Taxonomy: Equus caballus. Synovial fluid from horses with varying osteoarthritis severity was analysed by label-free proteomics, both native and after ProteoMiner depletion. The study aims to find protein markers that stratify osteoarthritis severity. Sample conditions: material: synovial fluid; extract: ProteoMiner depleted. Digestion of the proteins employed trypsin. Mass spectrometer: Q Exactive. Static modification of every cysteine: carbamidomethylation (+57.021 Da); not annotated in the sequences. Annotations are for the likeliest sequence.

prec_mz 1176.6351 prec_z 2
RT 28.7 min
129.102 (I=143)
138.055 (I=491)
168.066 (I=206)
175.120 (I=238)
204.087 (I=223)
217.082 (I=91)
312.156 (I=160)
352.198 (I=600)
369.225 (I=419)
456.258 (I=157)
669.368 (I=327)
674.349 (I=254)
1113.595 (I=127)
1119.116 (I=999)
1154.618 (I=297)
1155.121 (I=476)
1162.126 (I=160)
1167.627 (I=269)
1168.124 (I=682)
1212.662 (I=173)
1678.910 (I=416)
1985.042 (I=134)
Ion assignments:
- 175.120: y1 +R
- 369.225: y3 +PP
- 456.258: y4 +S
- 669.368: y6 +NV
- 1113.595: y10
- 1212.662: y11 +V
- 1678.910: y16
- 1119.116: y21(2+)
- 217.082: b2 +DT
- 674.349: b6
- 352.198: y3-17
- 312.156: b3-18
- 1167.627: precursor-18(2+)
- 1168.124: precursor-17(2+)
Top hit: DTLTSRPAQGIVTTLENVSPPR (confidence 90%)
Mods: none
Mass error: +4.7 ppm
Share of listed intensity explained: 70%
Protein's organism: Equus caballus